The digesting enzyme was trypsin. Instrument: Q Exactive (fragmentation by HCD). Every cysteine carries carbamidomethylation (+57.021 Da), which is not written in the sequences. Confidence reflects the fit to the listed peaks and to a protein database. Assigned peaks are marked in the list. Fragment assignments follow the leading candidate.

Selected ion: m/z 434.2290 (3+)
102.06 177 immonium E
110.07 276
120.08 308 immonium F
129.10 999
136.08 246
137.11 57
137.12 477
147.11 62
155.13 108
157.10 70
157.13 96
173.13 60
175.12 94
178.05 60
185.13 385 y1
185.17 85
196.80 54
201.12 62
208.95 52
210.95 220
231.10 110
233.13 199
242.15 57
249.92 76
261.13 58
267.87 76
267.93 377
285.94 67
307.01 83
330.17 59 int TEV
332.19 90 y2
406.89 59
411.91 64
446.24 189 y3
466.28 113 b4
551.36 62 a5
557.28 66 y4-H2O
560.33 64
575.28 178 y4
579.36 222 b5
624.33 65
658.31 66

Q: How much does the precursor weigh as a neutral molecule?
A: Computed: 1299.665 Da. Method: (m/z − 1.00728) × 3.

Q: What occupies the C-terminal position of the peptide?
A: Arginine (R).

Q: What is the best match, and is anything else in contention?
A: {"K(+8.01)TEVLM(+15.99)ENFR(+10.01)": "high, 99%"}